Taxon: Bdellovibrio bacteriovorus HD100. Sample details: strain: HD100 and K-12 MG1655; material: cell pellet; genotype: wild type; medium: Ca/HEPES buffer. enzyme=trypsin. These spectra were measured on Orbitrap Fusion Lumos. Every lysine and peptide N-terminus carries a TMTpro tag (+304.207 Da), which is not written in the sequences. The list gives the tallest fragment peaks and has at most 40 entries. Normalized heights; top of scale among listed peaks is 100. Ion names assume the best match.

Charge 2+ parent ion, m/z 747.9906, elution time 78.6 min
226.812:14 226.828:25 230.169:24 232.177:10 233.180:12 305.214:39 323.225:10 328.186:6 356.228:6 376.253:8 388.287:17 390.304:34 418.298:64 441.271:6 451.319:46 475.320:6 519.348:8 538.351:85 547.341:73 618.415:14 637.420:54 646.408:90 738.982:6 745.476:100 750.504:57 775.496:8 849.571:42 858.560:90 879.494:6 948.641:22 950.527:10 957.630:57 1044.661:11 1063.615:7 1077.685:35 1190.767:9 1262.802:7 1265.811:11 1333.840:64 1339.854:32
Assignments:
m/z 451.319: y1 +K
m/z 538.351: y2 +S
m/z 637.420: y3 +V
m/z 750.504: y4 +L
m/z 849.571: y5 +V
m/z 948.641: y6 +V
m/z 1077.685: y7 +E
m/z 418.298: b1 +I
m/z 547.341: b2 +E
m/z 646.408: b3 +V
m/z 745.476: b4 +V
m/z 858.560: b5 +L
m/z 957.630: b6 +V
m/z 1044.661: b7 +S
m/z 390.304: a1
m/z 519.348: a2
m/z 618.415: a3
m/z 738.982: prec-H2O²⁺
m/z 328.186: int(EVV)
m/z 441.271: int(EVVL)
m/z 305.214: tag ion
Candidate peptides: {"IEVVLVSK": "99%"}
Modifications: only the fixed ones; Calculated mass: 1493.9678 Da; Precursor mass error: -0.8 ppm; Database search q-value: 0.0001; Organism: Bdellovibrio bacteriovorus; Precursor neutral mass: 1493.967 Da